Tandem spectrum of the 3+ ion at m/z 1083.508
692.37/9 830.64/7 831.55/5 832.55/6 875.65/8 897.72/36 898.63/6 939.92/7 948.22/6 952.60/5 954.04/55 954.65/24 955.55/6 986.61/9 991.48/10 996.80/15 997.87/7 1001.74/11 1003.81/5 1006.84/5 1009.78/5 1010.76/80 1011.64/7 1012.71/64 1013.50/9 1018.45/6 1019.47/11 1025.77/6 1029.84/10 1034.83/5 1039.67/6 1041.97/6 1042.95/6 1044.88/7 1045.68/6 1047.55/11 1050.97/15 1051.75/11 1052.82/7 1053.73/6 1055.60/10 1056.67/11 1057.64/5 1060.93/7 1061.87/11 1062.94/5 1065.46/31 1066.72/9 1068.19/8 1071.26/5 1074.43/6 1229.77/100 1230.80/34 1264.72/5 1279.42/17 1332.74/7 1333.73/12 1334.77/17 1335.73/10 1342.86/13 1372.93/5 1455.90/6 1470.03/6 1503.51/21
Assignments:
ion	m/z
y8	875.65
y11 +PEQ	1229.77
y12 +L	1342.86
y13 +L	1455.90
y23^2	1279.42
b7	692.37
b10 +PAM	991.48
b17^2	897.72
b18^2 +L	954.04
b19^2 +L	1010.76
b28^2	1503.51
y9-NH3	986.61
b19-H2O^2	1001.74
Sequence: [-17.0265]-QEAADGHPAMSSHFTQDLLPEQGIQDAFPK
Confidence in the match: 90%
Other contenders: -
Modified residues: cyclisation to pyroglutamate on the N-terminus; Theoretical neutral mass: 3247.4880 Da; Bond coverage: 7 of 29

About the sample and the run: Experimental condition: run type: standard; material: synthetic tryptic peptide pool. Spectra were acquired by CID fragmentation; the instrument was Orbitrap Fusion ETD. Fragment m/z values are accurate only to about 0.5. No biological sample was used; the peptides were synthesised.